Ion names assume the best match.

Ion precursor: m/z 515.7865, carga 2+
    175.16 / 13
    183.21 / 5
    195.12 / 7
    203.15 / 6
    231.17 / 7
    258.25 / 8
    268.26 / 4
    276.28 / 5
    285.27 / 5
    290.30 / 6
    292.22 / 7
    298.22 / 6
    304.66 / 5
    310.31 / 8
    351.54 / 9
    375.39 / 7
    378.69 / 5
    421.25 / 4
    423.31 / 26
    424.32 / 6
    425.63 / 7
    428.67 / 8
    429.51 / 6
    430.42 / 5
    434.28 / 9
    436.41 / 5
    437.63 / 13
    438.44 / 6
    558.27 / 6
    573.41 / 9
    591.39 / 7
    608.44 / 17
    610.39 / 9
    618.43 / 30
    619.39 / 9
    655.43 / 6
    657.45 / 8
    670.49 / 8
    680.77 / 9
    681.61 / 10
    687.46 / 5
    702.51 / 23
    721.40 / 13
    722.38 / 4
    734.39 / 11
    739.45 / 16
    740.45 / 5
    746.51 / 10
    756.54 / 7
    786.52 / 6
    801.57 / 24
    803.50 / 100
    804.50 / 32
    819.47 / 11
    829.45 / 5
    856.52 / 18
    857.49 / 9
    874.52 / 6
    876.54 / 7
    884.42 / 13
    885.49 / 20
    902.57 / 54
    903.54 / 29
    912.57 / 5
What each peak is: {"175.16": "y1", "618.43": "y6", "746.51": "y7", "803.50": "y8", "902.57": "y9", "285.27": "b3", "670.49": "b7", "856.52": "b9", "786.52": "y8-NH3", "885.49": "y9-NH3", "268.26": "b3-NH3", "619.39": "y6 M+1", "804.50": "y8 M+1", "857.49": "b9 M+1", "903.54": "y9 M+1"}
Likeliest peptide: KVGQLSGGER 99%
Elemental formula: C42H75N15O15
Monoisotopic mass: 1029.5567 Da
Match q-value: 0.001
Protein: Energy-dependent translational throttle protein EttA (ettA, A0A1Z3NA05)
Precursor neutral mass: 1029.558 Da

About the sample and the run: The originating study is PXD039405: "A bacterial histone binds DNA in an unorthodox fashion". Experimental condition: organism: Bdellovibrio bacteriovorus; material: cells; extract: sucrose gradient top fraction (soluble cytosolic proteins); method: LTQ Orbitrap Velos, CID, 120 min stepped gradient. The digestion used trypsin. Fragmentation method: CID. Fragment tolerance: 0.5 m/z.